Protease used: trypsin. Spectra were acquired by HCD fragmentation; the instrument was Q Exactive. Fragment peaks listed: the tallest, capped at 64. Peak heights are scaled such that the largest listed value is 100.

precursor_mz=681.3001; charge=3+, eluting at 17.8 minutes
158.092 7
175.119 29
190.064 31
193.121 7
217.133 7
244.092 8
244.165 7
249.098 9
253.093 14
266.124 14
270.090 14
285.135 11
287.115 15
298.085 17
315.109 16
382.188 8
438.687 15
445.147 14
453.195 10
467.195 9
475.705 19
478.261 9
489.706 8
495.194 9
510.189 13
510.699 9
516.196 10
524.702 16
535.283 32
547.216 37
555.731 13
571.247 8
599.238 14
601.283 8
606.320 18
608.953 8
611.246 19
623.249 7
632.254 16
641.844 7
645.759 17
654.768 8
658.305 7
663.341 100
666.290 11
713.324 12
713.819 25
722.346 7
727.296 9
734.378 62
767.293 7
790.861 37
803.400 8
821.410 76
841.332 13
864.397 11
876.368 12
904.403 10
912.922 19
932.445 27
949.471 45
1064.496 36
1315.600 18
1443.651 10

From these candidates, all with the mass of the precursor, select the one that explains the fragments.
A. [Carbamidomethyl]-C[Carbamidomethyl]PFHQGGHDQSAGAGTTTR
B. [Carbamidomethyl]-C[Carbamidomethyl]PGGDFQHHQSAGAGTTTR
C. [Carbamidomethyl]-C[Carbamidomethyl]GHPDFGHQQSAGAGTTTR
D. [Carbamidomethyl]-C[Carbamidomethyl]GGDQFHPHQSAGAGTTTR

A fits best. Matches among the b and y ions: 24 for A, 14 for B, 12 for C and 12 for D.

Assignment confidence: 0.90
Peak labels: y(1)-NH3 158.092, y(1) 175.119, a(1) 190.064, int DQ 244.092, int HD 253.093, int HQ 266.124, int FH 285.135, a(2) 287.115, b(2) 315.109, int PFH 382.188, y(4) 478.261, b(8)++ 489.706, y(5) 535.283, b(9)++ 547.216, a(4) 571.247, b(4) 599.238, y(12)++ 601.283, y(6) 606.320, y(18)+++ 608.953, b(10)++ 611.246, b(11)-H2O++ 645.759, b(11)++ 654.768, y(14)++ 658.305, y(7) 663.341, y(15)-H2O++ 713.324, y(15)-NH3++ 713.819, b(5) 727.296, y(8) 734.378, b(6)-NH3 767.293, y(16)++ 790.861, y(9)-H2O 803.400, y(9) 821.410, b(7) 841.332, y(17)++ 864.397, y(18)-NH3++ 904.403, y(18)++ 912.922, y(10)-NH3 932.445, y(10) 949.471, y(11) 1064.496, y(14) 1315.600, y(15) 1443.651